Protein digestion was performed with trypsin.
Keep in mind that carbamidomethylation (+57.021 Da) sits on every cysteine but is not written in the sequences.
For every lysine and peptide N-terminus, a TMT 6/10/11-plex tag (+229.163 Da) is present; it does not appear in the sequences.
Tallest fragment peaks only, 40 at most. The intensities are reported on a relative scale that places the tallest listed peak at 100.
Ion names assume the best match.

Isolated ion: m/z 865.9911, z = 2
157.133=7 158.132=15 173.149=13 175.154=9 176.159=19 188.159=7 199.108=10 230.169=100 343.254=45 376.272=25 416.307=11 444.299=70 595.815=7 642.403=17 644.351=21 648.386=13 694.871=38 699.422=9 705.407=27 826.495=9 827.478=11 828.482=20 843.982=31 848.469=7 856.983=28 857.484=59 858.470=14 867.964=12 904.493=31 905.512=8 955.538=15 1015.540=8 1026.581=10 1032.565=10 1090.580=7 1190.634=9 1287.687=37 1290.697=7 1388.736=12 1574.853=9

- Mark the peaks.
  376.272 = y1 +K, 648.386 = y4 +SAN, 705.407 = y5 +G, 904.493 = y7 +QA, 1032.565 = y8 +Q, 1190.634 = y10 +TG, 595.815 = y10²⁺, 1287.687 = y11 +P, 644.351 = y11²⁺, 1388.736 = y12 +T, 694.871 = y12²⁺, 343.254 = b1 +L, 444.299 = b2 +T, 642.403 = b4 +PT, 699.422 = b5 +G, 827.478 = b6 +Q, 955.538 = b7 +Q, 1026.581 = b8 +A, 1015.540 = y8-NH3, 416.307 = a2, 856.983 = precursor-H2O²⁺, 857.484 = precursor-NH3²⁺, 199.108 = internal-TP, 230.169 = whole tag

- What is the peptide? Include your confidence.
  LTPTGQQAGSANK
ID confidence: secure, 99%

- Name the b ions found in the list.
  b1, b2, b4, b5, b6, b7 and b8.

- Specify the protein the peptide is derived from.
  ABC transporter domain-containing protein (HaLaN_25905, A0A699ZY14, Haematococcus lacustris), residues 117 to 129; the same sequence is also encoded elsewhere (other genes: 1).

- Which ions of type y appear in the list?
  y1, y4, y5, y7, y8, y10, y11 and y12.